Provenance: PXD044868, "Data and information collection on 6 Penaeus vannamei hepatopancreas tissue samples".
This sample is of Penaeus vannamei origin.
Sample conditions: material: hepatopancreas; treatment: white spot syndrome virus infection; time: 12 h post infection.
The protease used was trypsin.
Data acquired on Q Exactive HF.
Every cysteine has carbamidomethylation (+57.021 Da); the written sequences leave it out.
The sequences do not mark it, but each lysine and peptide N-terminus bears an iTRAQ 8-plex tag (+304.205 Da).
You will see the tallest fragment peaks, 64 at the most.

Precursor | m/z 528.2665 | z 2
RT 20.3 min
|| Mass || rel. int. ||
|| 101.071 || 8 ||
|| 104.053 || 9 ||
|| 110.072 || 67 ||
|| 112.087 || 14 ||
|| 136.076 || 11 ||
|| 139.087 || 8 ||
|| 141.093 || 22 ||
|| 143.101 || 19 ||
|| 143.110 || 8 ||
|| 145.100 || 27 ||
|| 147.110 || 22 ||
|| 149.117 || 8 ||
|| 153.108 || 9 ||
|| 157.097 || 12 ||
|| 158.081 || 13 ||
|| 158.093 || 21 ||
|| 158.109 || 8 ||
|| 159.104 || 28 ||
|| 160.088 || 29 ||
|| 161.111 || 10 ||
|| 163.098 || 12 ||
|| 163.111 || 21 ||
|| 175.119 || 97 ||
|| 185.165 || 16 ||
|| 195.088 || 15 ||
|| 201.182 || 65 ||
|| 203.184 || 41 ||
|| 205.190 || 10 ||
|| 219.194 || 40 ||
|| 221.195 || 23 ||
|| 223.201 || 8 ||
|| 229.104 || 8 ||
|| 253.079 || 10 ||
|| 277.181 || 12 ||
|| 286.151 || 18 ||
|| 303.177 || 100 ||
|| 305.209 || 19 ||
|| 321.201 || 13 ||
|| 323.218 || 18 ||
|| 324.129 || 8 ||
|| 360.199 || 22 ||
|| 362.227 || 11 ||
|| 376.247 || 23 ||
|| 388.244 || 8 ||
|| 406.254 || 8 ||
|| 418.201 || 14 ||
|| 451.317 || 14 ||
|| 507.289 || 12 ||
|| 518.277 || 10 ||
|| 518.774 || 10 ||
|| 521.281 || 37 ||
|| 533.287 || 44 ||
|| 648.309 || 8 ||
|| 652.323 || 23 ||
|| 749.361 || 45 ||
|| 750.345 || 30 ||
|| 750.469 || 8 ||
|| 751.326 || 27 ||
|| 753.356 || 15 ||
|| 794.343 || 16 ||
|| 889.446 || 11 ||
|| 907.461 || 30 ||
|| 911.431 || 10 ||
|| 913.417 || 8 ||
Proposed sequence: AMMN(+0.98)AGR 98%
Formula: C35[13C]7H74N13[15N]O13S2
Calculated mass: 1054.5206 Da
Source protein: Putative major facilitator superfamily domain-containing protein 8 (C7M84_017747, A0A423SJJ1)
Protein positions: 547-553
Observed mass: 1054.518 Da
Order not fixed by the main ion series: A5-G6
Assignments:
y1	175.119
y3	303.177
y4	418.201
b1	376.247
b2	507.289
b4	753.356
y1-NH3	158.093
y3-NH3	286.151
imm M	104.053
imm R-NH3	112.087
intact tag	305.209